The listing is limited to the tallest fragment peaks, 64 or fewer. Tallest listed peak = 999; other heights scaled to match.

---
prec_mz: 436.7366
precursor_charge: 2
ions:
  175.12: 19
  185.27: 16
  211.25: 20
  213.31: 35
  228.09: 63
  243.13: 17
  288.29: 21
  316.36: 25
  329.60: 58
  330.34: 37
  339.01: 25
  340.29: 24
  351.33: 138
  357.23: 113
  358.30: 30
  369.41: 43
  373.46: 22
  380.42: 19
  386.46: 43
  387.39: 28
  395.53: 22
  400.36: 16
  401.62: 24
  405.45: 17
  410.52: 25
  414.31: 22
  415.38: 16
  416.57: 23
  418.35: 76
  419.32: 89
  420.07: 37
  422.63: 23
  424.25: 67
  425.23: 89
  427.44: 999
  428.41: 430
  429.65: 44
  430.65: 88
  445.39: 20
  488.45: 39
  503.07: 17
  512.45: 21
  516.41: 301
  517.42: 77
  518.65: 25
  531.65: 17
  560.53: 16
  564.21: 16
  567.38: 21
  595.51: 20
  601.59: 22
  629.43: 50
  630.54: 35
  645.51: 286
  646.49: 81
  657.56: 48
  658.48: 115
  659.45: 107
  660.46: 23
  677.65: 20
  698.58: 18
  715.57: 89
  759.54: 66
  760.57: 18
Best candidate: LNEPMLR - 98%
PTMs: none
Formula: C37H65N11O11S
Theoretical neutral mass: 871.4586 Da
Precursor mass error: +0.1 ppm
Cleavages seen: 5 of 6
Observed mass: 871.459 Da
Order taken from the database: L6-R7
Annotation: 211.25 b2-NH3, 228.09 b2, 288.29 y2, 340.29 b3-NH3, 357.23 b3, 358.30 b3 isotope, 419.32 y3, 427.44 parent-H2O++, 516.41 y4, 517.42 y4 isotope, 567.38 b5-H2O, 645.51 y5, 646.49 y5 isotope, 759.54 y6, 760.57 y6 isotope

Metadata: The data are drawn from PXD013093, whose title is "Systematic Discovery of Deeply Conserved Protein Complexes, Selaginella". Source species: Selaginella moellendorffii. Recorded for this sample: run type: fraction series; material: green tissue; extract: native protein extract, size exclusion chromatography; fraction: SEC fraction 04. Protein cleavage by trypsin. Source instrument: Orbitrap Fusion Lumos. Low-resolution MS/MS; allow 0.5 m/z on fragment masses.